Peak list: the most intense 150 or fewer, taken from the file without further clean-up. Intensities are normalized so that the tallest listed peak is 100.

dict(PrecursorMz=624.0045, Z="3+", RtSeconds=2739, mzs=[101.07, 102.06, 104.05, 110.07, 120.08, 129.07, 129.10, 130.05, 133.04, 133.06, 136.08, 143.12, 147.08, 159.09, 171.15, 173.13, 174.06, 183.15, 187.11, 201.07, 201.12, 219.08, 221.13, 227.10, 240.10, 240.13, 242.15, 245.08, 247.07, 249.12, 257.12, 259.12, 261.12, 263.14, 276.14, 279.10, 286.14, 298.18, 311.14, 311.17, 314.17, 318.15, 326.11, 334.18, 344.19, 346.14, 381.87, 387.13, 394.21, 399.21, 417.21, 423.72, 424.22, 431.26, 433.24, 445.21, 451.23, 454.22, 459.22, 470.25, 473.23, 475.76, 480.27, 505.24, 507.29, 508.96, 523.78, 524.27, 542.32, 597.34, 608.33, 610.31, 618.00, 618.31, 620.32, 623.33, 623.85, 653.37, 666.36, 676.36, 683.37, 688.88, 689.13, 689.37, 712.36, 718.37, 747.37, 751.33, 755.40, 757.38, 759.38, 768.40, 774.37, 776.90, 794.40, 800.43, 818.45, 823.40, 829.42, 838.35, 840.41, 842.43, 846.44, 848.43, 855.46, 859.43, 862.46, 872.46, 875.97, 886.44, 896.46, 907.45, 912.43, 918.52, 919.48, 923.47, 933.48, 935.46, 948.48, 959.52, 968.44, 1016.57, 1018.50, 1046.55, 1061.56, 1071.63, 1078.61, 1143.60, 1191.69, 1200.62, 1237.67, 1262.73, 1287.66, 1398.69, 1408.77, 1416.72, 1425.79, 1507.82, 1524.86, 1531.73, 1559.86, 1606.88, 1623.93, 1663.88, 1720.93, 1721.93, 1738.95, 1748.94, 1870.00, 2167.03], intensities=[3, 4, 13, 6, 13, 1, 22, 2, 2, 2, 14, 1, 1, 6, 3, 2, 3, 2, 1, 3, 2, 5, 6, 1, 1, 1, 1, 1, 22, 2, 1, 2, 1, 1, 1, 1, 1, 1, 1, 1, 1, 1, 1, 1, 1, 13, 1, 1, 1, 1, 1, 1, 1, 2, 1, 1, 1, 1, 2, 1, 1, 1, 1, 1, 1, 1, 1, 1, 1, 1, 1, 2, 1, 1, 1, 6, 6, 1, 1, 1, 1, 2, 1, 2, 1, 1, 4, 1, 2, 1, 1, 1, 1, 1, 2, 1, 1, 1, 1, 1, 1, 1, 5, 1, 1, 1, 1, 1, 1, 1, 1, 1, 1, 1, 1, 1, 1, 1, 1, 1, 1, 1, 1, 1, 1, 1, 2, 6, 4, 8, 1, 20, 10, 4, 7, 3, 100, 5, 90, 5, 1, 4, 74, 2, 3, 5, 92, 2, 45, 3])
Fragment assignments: 475.76 (y8^2) | 1078.61 (y9) | 1191.69 (y10) | 1262.73 (y11) | 1425.79 (y12) | 1524.86 (y13) | 1623.93 (y14) | 1738.95 (y15) | 247.07 (b2) | 346.14 (b3) | 445.21 (b4) | 334.18 (y3-H2O) | 933.48 (y8-NH3) | 1408.77 (y12-NH3) | 1507.82 (y13-NH3) | 1720.93 (y15-H2O) | 1721.93 (y15-NH3) | 219.08 (a2) | 318.15 (a3) | 417.21 (a4) | 618.00 (precursor-H2O^3) | 1870.00 (precursor) | 263.14 (int VY) | 314.17 (int DVV) | 433.24 (int VVYA) | 101.07 (immonium Q) | 104.05 (immonium M) | 136.08 (immonium Y)
Assignment: MDVVYALKRQGRTLYG [99%]
Modifications: none
Elemental formula: C83H136N24O23S
Calculated monoisotopic mass: 1868.9931 Da
Mass error: -0.8 ppm
Bonds covered: 8 of 15
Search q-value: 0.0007
Order not shown by the fragments: R9-G16

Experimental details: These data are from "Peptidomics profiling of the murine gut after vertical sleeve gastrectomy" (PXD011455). The origin of the sample is Mus musculus. Tissue homogenised in 6M guanidine HCl, proteins precipitated with 80% acetonitrile, HLB micro-elution SPE, reduction and alkylation; nano and normal flow LC-MS/MS on Ultimate 3000 with Q Exactive Plus, data-dependent acquisition, intact peptide search. Sample details: extract: 80% acetonitrile supernatant, HLB solid phase extraction, reduced and alkylated peptides. Sample preparation did not include digestion with a protease.